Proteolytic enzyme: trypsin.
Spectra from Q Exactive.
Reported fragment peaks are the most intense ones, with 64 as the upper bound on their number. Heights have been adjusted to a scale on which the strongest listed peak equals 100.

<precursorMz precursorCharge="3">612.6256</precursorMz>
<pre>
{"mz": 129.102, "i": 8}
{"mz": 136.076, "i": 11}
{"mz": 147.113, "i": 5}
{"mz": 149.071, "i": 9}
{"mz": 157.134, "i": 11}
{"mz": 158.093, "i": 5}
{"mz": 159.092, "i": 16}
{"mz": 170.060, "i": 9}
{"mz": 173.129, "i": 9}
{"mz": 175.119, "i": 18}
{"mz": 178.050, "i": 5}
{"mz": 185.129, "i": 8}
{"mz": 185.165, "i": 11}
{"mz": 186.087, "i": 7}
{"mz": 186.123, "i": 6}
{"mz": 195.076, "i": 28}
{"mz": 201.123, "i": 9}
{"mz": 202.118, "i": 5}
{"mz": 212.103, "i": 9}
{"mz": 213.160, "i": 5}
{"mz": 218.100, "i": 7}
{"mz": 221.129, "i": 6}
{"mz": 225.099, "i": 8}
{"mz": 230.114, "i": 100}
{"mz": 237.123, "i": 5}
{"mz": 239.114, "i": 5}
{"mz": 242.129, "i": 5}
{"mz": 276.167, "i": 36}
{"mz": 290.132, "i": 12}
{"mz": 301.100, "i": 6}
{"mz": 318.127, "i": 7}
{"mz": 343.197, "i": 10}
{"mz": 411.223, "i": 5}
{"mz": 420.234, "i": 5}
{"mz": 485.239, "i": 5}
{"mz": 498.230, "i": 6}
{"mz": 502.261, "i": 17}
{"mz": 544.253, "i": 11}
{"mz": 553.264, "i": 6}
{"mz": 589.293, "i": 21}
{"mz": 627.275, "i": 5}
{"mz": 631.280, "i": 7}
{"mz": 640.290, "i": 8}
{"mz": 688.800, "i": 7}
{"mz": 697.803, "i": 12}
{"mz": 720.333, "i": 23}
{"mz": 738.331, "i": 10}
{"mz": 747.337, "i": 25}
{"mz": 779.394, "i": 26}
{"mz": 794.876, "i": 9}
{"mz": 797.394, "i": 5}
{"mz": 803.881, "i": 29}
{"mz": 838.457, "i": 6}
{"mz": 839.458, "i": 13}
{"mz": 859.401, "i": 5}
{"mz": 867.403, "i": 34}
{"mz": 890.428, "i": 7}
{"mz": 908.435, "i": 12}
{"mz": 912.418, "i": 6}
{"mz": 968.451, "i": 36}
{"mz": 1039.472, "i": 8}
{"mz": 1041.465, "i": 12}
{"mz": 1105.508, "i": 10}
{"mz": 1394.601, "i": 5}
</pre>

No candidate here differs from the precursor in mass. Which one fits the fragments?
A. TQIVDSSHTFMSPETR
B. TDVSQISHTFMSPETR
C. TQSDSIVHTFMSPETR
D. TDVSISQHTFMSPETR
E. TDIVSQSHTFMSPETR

A, that is, TQIVDSSHTFMSPETR. Per candidate, the matched b and y ions number 17 for A, 10 for B, 12 for C, 10 for D and 10 for E.

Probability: 0.99
Peak assignments: 158.093 = y1-NH3; 175.119 = y1; 185.165 = int. IV-CO; 202.118 = a2; 212.103 = b2-H2O; 213.160 = int. IV; 225.099 = int. SH; 230.114 = b2; 239.114 = int. HT; 276.167 = y2; 343.197 = b3; 485.239 = b9 2+; 502.261 = y4; 544.253 = y9-H2O 2+; 553.264 = y9 2+; 589.293 = y5; 631.280 = y11-H2O 2+; 640.290 = y11 2+; 688.800 = y12-H2O 2+; 697.803 = y12 2+; 720.333 = y6; 738.331 = y13-H2O 2+; 747.337 = y13 2+; 794.876 = y14-H2O 2+; 803.881 = y14 2+; 859.401 = y15-NH3 2+; 867.403 = y7; 968.451 = y8; 1105.508 = y9; 1394.601 = y12